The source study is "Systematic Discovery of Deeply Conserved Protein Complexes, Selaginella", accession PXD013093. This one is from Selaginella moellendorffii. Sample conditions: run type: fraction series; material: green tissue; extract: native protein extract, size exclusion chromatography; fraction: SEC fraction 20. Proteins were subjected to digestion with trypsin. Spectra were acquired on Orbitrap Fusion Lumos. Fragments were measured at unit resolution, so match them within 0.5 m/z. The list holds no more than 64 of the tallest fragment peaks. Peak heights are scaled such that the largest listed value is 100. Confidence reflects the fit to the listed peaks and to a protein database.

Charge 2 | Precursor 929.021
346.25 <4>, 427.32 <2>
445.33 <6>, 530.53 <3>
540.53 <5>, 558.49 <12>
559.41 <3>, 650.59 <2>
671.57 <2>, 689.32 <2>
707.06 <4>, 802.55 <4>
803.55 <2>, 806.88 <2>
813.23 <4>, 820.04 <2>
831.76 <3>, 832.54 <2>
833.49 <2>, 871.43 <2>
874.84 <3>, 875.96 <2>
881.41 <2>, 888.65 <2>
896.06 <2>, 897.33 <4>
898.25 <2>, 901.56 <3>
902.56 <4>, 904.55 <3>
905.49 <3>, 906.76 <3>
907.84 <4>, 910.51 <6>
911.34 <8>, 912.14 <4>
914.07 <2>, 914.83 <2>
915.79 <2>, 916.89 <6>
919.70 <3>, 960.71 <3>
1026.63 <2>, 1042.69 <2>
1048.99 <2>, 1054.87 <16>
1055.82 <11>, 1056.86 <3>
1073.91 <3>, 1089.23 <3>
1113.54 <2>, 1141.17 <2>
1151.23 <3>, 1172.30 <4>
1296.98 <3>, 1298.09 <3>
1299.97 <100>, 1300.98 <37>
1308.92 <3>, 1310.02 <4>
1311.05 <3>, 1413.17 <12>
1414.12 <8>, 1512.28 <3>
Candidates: {"TMLVIPELESELELLK": "99%"}
Share of listed intensity explained: 57%; Neutral mass: 1856.027 Da; Stretches of unproven order: T1-M2, P6-L8, E11-K16
Assignments: 831.76 (y(7)) | 960.71 (y(8)) | 1299.97 (y(11)) | 650.59 (y(11)^2) | 1413.17 (y(12)) | 707.06 (y(12)^2) | 813.23 (y(14)^2) | 346.25 (b(3)) | 445.33 (b(4)) | 558.49 (b(5)) | 1026.63 (b(9)) | 1113.54 (b(10)) | 427.32 (b(4)-H2O) | 540.53 (b(5)-H2O) | 530.53 (a(5)) | 559.41 (b(5)+i) | 1300.98 (y(11)+i) | 1414.12 (y(12)+i)